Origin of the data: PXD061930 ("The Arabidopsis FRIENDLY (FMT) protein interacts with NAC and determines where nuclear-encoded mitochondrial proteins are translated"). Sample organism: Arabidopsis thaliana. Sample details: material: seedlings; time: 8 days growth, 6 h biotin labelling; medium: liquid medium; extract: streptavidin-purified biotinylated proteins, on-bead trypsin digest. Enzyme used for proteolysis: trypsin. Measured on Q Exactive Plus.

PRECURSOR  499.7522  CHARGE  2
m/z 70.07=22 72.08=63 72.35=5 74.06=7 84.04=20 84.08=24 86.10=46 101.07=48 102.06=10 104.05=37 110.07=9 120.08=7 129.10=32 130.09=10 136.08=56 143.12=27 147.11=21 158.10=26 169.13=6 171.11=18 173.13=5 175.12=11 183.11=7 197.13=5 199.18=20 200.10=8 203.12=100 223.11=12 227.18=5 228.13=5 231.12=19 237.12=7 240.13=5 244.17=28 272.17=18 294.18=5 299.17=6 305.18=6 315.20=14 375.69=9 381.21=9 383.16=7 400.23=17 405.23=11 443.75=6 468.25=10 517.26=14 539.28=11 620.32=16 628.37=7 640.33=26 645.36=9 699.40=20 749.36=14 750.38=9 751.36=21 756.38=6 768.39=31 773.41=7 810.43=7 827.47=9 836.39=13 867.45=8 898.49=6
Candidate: MVQTASSFK
P(correct): 0.99
Also possible: none
Modifications: none; Molecular formula: C43H71N11O14S; Cleavages seen: 8 of 8; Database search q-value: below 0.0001; Order taken from the database: none
Fragment ions: 203.12: a2, 72.08: immonium V, 101.07: immonium Q, 104.05: immonium M, 129.10: y1-H2O, 768.39: y7, 640.33: y6, 84.08: immonium K-NH3, 147.11: y1, 751.36: y7-NH3, 84.04: immonium Q-NH3, 231.12: b2, 539.28: y5, 468.25: y4, 130.09: y1-NH3, 375.69: y7-H2O^2+, 750.38: y7-H2O, 381.21: y3, 867.45: y8, 120.08: immonium F, 74.06: immonium T, 294.18: y2
Probably co-isolated: VAQAEALAPK (2+, m/z 499.29): 171.11: b2, 244.17: y2, 299.17: b3, 315.20: y3, 628.37: y6, 699.40: y7, 827.47: y8, 898.49: y9